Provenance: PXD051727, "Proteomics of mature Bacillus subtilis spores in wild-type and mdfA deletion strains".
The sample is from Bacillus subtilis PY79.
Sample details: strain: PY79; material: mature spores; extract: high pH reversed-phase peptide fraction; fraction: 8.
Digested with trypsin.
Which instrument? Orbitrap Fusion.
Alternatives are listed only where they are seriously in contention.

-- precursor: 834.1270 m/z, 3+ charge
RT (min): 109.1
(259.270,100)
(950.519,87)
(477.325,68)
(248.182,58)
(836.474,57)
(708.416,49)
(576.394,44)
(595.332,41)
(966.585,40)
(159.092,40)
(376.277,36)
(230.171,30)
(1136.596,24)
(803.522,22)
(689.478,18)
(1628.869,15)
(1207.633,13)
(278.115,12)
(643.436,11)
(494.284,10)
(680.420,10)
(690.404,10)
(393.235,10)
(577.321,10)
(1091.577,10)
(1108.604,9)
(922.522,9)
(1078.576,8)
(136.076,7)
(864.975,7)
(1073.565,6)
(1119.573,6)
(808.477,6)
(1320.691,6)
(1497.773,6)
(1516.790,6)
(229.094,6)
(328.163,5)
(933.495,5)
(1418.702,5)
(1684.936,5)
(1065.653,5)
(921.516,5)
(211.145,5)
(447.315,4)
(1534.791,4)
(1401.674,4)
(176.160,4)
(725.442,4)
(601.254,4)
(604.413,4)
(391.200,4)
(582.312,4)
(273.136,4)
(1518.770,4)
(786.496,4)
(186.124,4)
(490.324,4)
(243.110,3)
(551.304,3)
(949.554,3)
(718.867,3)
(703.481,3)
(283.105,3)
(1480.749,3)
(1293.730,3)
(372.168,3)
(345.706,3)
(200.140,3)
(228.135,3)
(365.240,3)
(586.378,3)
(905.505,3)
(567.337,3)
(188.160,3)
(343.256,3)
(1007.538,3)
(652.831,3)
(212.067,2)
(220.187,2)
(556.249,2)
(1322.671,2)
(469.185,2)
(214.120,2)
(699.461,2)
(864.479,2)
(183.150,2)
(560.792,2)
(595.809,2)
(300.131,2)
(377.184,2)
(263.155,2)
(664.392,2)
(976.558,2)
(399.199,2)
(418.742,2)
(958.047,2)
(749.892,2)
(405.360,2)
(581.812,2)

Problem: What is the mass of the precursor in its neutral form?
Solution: 2499.359 Da, found by subtracting 1.00728 from the m/z and multiplying the difference by 3.

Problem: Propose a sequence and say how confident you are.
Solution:
#1 [+229.1629]-YTTIQNWANNVYNLVTK[+229.1629] (prob. 0.99)

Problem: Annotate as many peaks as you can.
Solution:
376.277	y1
477.325	y2
576.394	y3
689.478	y4
803.522	y5
966.585	y6
1065.653	y7
1293.730	y9
393.235	b1
494.284	b2
595.332	b3
708.416	b4
836.474	b5
950.519	b6
1136.596	b7
1207.633	b8
1534.791	b11
786.496	y5-NH3
949.554	y6-NH3
577.321	b3-H2O
690.404	b4-H2O
933.495	b6-NH3
1119.573	b7-NH3
1418.702	b10-NH3
1516.790	b11-H2O
365.240	a1
567.337	a3
680.420	a4
808.477	a5
922.522	a6
1108.604	a7
186.124	int. NV-CO
200.140	int. NL-CO
214.120	int. NV
228.135	int. NL
229.094	int. NN
243.110	int. QN
278.115	int. YN
300.131	int. ANN
328.163	int. NNV
372.168	int. NWA
377.184	int. NVY
391.200	int. YNL
399.199	int. ANNV
136.076	immonium Y
159.092	immonium W
230.171	whole tag

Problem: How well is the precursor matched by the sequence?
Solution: The deviation from the calculated m/z of 834.1249 is +2.6 ppm.